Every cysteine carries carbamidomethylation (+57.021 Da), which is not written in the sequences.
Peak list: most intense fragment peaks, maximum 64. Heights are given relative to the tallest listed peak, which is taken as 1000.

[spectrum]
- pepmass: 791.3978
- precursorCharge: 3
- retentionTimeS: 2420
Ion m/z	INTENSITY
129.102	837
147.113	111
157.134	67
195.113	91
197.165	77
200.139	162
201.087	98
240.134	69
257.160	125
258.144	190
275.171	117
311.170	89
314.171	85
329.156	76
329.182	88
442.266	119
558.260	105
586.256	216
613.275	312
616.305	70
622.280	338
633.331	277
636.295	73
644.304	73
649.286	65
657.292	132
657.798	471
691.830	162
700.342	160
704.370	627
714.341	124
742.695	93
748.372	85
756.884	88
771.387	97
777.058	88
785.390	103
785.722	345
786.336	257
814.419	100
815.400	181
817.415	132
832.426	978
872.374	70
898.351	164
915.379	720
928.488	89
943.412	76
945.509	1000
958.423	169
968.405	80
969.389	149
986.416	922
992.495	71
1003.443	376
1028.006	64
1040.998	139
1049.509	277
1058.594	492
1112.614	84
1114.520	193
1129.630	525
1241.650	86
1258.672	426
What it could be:
#1 (+43.01)-ERQEAEEAKEALLQASRDQK - 99%
Elemental formula: C96H162N32O38; Backbone bonds with an ion: 15 of 19; Protein: Moesin (MSN, P26038)
Identified fragments: y1-H2O 129.10, y1 147.11, AK internal 200.14, EA internal 201.09, y2-H2O 257.16, y2-NH3 258.14, y2 275.17, EAK-H2O internal 311.17, EAL internal 314.17, b2 329.16, EAK internal 329.18, KEAL internal 442.27, a4 558.26, b4 586.26, b10-H2O++ 613.28, y5-NH3 616.31, b10++ 622.28, y5 633.33, b11-NH3++ 649.29, b5 657.29, b11++ 657.80, y6 704.37, b12++ 714.34, precursor-H2O+++ 785.39, precursor-NH3+++ 785.72, b6 786.34, y7-H2O 814.42, y7-NH3 815.40, y7 832.43, b7-NH3 898.35, b7 915.38, y8-NH3 928.49, y8 945.51, a8 958.42, b8-H2O 968.41, b8-NH3 969.39, b8 986.42, b18-NH3++ 1041.00, b18++ 1049.51, y9 1058.59, y10-NH3 1112.61, b9 1114.52, y10 1129.63, y11-NH3 1241.65, y11 1258.67

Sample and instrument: Derived from Homo sapiens. Recorded for this sample: clinical group: histologically normal; time: adult; material: natural killer cells; extract: basic reversed-phase peptide fractionation; method: basic reversed-phase fractionation, LTQ Orbitrap Elite; fraction: 21. Digest: trypsin. Which fragmentation method? HCD.